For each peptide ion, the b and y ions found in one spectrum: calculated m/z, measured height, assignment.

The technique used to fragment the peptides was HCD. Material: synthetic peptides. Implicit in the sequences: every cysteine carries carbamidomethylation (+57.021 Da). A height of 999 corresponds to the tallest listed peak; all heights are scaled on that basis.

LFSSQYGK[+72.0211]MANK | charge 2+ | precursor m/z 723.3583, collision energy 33
147.113,329 = y(1)
261.156,603 = y(2)
261.160,603 = b(2)
332.193,242 = y(3)
348.192,157 = b(3)
463.233,370 = y(4)
663.349,84 = y(5)
720.371,732 = y(6)
883.434,839 = y(7)
1011.493,166 = y(8)
1098.525,305 = y(9)
1185.557,999 = y(10)
1185.561,999 = b(10)
1332.625,89 = y(11)

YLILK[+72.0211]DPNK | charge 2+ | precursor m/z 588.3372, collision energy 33
147.113,255 = y(1)
261.156,999 = y(2)
277.155,302 = b(2)
358.208,408 = y(3)
390.239,39 = b(3)
473.235,97 = y(4)
503.323,13 = b(4)
673.352,121 = y(5)
703.439,10 = b(5)
786.436,158 = y(6)
899.520,166 = y(7)

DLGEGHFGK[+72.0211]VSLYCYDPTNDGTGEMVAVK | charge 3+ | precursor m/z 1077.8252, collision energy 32
147.113,677 = y(1)
159.113,23 = y(3)²⁺
229.118,208 = b(2)
246.181,114 = y(2)
286.140,133 = b(3)
317.218,364 = y(3)
367.199,13 = y(7)²⁺
407.180,73 = b(8)²⁺
416.287,78 = y(4)
472.204,44 = b(5)
507.238,154 = b(9)²⁺
547.327,562 = y(5)
556.772,275 = b(10)²⁺
600.288,350 = b(11)²⁺
609.263,144 = b(6)
611.293,65 = y(12)²⁺
656.830,98 = b(12)²⁺
659.819,999 = y(13)²⁺
676.370,40 = y(6)
717.332,128 = y(14)²⁺
733.391,191 = y(7)
738.362,71 = b(13)²⁺
756.331,56 = b(7)
818.377,53 = b(14)²⁺
834.439,124 = y(8)
960.411,32 = y(17)²⁺
1005.949,17 = b(17)²⁺
1006.487,139 = y(10)
1013.469,311 = b(9)
1016.953,19 = y(18)²⁺
1112.537,415 = b(10)
1120.530,109 = y(11)
1199.569,23 = b(11)
1210.061,90 = y(21)²⁺
1221.578,38 = y(12)
1250.042,57 = b(22)²⁺
1312.653,331 = b(12)
1318.631,928 = y(13)
1343.074,21 = b(24)²⁺
1409.147,47 = y(25)²⁺
1433.658,433 = y(14)
1475.717,107 = b(13)
1596.721,66 = y(15)
1635.747,28 = b(14)
2032.899,49 = y(18)

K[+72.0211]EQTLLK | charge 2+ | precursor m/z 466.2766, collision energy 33
147.113,588 = y(1)
260.197,254 = y(2)
330.166,214 = b(2)
393.224,999 = b(6)²⁺
458.225,56 = b(3)
559.272,173 = b(4)
602.387,649 = y(5)
731.430,827 = y(6)
785.440,444 = b(6)

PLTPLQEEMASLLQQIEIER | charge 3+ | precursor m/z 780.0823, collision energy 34
175.119,451 = y(1)
211.144,241 = b(2)
304.162,229 = y(2)
312.192,305 = b(3)
417.246,361 = y(3)
522.329,127 = b(5)
546.288,504 = y(4)
650.387,148 = b(6)
659.372,561 = y(5)
779.430,200 = b(7)
780.409,60 = y(13)²⁺
787.431,699 = y(6)
908.472,573 = b(8)
915.489,999 = y(7)
1028.573,754 = y(8)
1039.513,181 = b(9)
1110.550,100 = b(10)
1141.658,131 = y(9)
1197.582,155 = b(11)
1228.690,191 = y(10)
1299.727,105 = y(11)
1310.666,27 = b(12)
1430.767,38 = y(12)

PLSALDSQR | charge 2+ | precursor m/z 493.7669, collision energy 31
175.119,192 = y(1)
211.144,238 = b(2)
298.176,106 = b(3)
303.178,30 = y(2)
309.664,7 = y(5)²⁺
369.213,37 = b(4)
390.210,182 = y(3)
505.237,122 = y(4)
597.324,13 = b(6)
618.321,125 = y(5)
689.358,141 = y(6)
776.390,999 = y(7)
889.474,276 = y(8)